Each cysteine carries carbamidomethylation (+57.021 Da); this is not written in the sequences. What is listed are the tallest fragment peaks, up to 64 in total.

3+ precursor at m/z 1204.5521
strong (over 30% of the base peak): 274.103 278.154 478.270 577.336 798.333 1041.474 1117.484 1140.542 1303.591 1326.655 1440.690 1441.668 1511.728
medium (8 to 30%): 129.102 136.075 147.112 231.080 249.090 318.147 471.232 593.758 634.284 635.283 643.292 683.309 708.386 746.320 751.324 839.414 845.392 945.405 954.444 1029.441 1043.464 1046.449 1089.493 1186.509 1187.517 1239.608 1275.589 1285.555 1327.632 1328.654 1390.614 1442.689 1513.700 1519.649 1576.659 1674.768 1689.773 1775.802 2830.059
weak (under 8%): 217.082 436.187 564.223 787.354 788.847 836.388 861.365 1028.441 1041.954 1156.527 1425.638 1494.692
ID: GQERPDDFTASVSEGIM[Oxidation]TYANSVVSDMMVSIMK (99%)
PTMs: oxidation on M17 | Elemental formula: C151H243N39O55S4 | Monoisotopic mass: 3610.6300 Da | Precursor error: +1.2 ppm | Explained intensity: 87% | Bonds covered: 26 of 32 | Organism: Homo sapiens | Precursor neutral mass: 3610.634 Da | Order not fixed by the main ion series: G1-R4, P5-D6, S11-V12, S30-I31
Peak annotations: [(129.102, "y1-H2O"), (136.075, "imm Y"), (147.112, "y1"), (217.082, "internal SE"), (231.080, "internal M[Oxidation]T-H2O"), (249.090, "internal M[Oxidation]T"), (274.103, "internal SEG"), (278.154, "y2"), (318.147, "internal GIM[Oxidation]"), (471.232, "b4"), (478.270, "y4"), (577.336, "y5"), (593.758, "b11-H2O^2"), (643.292, "b12-H2O^2"), (683.309, "b6"), (708.386, "y6"), (751.324, "b14-H2O^2"), (788.847, "b15^2"), (798.333, "b7"), (836.388, "b16-H2O^2"), (839.414, "y7"), (845.392, "b16^2"), (945.405, "b8"), (954.444, "y8"), (1028.441, "b9-H2O"), (1029.441, "b9-NH3"), (1041.474, "y9"), (1041.954, "b19-H2O^2"), (1046.449, "b9"), (1089.493, "a10"), (1117.484, "b10"), (1140.542, "y10"), (1186.509, "b11-H2O"), (1187.517, "b11-NH3"), (1239.608, "y11"), (1275.589, "a12"), (1303.591, "b12"), (1326.655, "y12"), (1390.614, "b13"), (1440.690, "y13"), (1494.692, "y14-NH3"), (1511.728, "y14"), (1513.700, "y28-H2O^2"), (1519.649, "b14"), (1576.659, "b15"), (1674.768, "y15"), (1689.773, "b16"), (1775.802, "y16")]

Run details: The sample analysed here came from Homo sapiens. Sample conditions: material: ejaculated spermatozoa. For digestion, trypsin was used. Fragmentation was carried out by HCD.